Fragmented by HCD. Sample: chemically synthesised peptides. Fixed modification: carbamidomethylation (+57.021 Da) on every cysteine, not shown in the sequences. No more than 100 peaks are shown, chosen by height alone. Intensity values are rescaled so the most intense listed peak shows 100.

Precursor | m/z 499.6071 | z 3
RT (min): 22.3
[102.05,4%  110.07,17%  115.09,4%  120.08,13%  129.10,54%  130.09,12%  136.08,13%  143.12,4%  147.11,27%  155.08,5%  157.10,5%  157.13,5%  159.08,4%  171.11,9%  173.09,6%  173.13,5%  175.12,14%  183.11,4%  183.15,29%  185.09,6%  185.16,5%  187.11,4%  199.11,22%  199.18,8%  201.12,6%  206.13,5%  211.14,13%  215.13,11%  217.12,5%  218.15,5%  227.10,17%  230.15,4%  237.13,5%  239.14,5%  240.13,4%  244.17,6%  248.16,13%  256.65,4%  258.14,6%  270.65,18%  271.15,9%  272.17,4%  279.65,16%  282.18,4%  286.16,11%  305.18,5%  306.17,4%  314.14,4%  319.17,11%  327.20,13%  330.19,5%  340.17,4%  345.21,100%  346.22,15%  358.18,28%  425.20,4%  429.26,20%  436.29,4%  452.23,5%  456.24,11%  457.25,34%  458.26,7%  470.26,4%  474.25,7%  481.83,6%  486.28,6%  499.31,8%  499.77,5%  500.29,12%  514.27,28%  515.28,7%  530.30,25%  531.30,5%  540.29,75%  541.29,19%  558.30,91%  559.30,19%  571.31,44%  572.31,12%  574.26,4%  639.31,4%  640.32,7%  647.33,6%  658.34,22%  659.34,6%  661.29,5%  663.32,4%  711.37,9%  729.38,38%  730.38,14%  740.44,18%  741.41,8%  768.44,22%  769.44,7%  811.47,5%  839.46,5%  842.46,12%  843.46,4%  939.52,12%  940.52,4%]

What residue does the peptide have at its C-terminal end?
The residue is lysine (K).

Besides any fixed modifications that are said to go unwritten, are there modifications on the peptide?
Modifications to report: none.

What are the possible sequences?
RNSVTPLASPEPTK - 0.99

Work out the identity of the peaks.
immonium E = 102.05, y1-H2O = 129.10, y1-NH3 = 130.09, y1 = 147.11, internal SP-CO = 157.10, internal AS = 159.08, internal TP-CO = 171.11, internal VT-CO = 173.13, internal VT-H2O = 183.11, internal PL-CO = 183.15, internal SP = 185.09, internal SV = 187.11, internal TP = 199.11, internal VT = 201.12, internal PL = 211.14, internal PE = 227.10, y2-H2O = 230.15, y2 = 248.16, b5-H2O++ = 270.65, b5-H2O++ iso1 = 271.15, b5++ = 279.65, internal PLA = 282.18, y5++ = 286.16, internal SPE = 314.14, b6-H2O++ = 319.17, y3-H2O = 327.20, a3 = 330.19, b3-H2O = 340.17, y3 = 345.21, y3 iso1 = 346.22, b3 = 358.18, internal PEPT = 425.20, a4 = 429.26, b4 = 457.25, b4 iso1 = 458.26, y9++ = 470.26, y4 = 474.25, a5 = 530.30, a5 iso1 = 531.30, b5-H2O = 540.29, b5-H2O iso1 = 541.29, b5 = 558.30, b5 iso1 = 559.30, y5 = 571.31, y5 iso1 = 572.31, y6-H2O = 640.32, y6 = 658.34, y6 iso1 = 659.34, y7-H2O = 711.37, y7 = 729.38, y7 iso1 = 730.38, a7 = 740.44, b7 = 768.44, b7 iso1 = 769.44, y8 = 842.46, y9 = 939.52, y9 iso1 = 940.52